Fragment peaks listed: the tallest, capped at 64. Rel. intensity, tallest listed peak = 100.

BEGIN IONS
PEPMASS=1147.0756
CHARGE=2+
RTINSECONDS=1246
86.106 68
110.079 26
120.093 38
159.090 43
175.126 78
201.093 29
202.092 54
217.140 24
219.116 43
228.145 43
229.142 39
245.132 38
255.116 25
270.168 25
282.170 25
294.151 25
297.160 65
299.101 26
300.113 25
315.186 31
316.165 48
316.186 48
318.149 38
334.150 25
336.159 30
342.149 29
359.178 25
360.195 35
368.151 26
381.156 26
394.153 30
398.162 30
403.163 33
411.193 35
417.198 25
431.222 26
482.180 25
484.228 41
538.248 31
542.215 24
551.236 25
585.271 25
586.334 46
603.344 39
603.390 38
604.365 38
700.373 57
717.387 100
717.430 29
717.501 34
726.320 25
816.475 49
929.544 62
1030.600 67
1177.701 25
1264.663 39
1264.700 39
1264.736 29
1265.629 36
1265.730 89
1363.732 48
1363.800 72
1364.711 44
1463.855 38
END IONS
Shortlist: {"LNSAEDNSVVSFTLVNPFALR": 0.90}
Modifications: none
Explained intensity: 34%
Species: Helicobacter pylori
Observed mass: 2292.137 Da
Order taken from the database: L1-V9, P17-L20
Peak labels: 175.126 (y1+), 297.160 (b3-H2O+), 316.165 (int. PFA), 318.149 (int. SFT-H2O), 336.159 (int. SFT), 586.334 (y5-NH3+), 603.344 (y5+), 700.373 (y6-NH3+), 717.387 (y6+), 726.320 (b7-H2O+), 816.475 (y7+), 929.544 (y8+), 1030.600 (y9+), 1177.701 (y10+), 1264.700 (y11+), 1363.800 (y12+)

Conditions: Sample conditions: organism: Helicobacter pylori. Proteins were cut into peptides with trypsin.